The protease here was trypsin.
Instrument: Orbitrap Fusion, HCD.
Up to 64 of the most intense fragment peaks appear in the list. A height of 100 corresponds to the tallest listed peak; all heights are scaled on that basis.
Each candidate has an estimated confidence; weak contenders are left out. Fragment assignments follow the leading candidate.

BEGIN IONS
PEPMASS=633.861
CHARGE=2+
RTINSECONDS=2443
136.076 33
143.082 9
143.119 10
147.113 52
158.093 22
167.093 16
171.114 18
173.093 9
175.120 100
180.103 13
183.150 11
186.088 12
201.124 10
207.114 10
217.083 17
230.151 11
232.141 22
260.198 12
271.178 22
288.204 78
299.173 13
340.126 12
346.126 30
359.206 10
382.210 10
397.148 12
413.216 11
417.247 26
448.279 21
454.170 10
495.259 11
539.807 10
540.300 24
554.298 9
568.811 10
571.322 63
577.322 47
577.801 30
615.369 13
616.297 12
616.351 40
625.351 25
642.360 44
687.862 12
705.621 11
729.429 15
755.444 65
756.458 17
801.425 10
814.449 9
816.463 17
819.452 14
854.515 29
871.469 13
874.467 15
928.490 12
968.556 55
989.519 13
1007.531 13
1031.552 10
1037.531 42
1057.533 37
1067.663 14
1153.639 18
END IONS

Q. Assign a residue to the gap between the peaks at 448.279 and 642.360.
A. The difference is 194.081, which corresponds to histidine (H) with carbamidomethylation, residue mass 194.080.

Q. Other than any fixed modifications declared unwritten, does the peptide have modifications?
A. Yes, the peptide has carbamidomethylation on H7.

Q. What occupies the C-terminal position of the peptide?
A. Lysine (K)

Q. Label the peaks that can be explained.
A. 755.444 y6+ | 968.556 y8+ | 147.113 y1+ | 577.322 y10++ | 642.360 y5+ | 854.515 y7+ | 625.351 precursor-NH3++ | 540.300 y9-NH3++ | 271.178 a3+ | 448.279 y4+ | 1153.639 y10+ | 171.114 b2+ | 819.452 b7+ | 989.519 b9-H2O+ | 299.173 b3+ | 1007.531 b9+ | 260.198 y2+ | 495.259 b5-NH3+ | 413.216 b4+ | 143.119 a2+ | 568.811 y10-NH3++ | 539.807 y9-H2O++

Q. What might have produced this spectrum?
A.
  LGQNVLH[Carbamidomethyl]STLK 90%

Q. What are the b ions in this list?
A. b2, b3, b4, b7 and b9.

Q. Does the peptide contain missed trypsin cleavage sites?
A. None were missed.

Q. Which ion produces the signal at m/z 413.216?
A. Peak m/z 413.216 -> b4+: the first 4 residues (LGQN), charge 1+.